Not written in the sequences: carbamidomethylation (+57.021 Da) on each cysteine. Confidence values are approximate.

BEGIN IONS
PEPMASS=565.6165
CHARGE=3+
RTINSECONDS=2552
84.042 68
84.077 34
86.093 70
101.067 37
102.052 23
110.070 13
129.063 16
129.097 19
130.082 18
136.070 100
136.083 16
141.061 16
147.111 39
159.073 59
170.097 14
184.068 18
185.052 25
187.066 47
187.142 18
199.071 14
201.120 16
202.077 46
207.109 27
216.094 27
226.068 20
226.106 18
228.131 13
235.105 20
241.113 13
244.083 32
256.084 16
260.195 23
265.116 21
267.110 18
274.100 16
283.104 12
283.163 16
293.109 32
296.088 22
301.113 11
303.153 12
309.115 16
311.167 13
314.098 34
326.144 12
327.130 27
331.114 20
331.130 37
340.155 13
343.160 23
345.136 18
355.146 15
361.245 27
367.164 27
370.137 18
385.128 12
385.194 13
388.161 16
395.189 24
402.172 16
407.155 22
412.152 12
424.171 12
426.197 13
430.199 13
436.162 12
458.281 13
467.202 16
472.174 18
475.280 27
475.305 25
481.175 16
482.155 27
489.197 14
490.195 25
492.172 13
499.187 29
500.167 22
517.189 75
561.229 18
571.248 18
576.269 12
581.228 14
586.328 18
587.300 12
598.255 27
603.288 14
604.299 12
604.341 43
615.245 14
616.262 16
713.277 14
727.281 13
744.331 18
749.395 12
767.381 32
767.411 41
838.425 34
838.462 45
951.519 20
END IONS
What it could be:
  DASNEVQLAYENTLK (tentative)
  DASNEVQLAYENTIK (tentative)
Ions assigned, taking the likeliest candidate: 84.04: imm. E-H2O, 102.05: imm. E, 130.08: y1-NH3, 147.11: y1, 159.07: a2, 187.07: b2, 256.08: b3-H2O, 260.20: y2, 274.10: b3, 327.13: internal-ENT-H2O, 343.16: internal-NEV, 345.14: internal-ENT, 361.25: y3, 370.14: b4-H2O, 388.16: b4, 407.16: internal-YEN, 430.20: internal-SNEV, 475.28: y4, 489.20: a5, 499.19: b5-H2O, 500.17: b5-NH3, 517.19: b5, 586.33: y5-H2O, 587.30: y5-NH3, 598.26: b6-H2O, 604.34: y5, 616.26: b6, 727.28: b7-NH3, 744.33: b7, 749.40: y6-H2O, 767.38: y6, 838.43: y7, 951.52: y8

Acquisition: Conditions of this sample: organism: Helicobacter pylori. Proteins were digested with trypsin.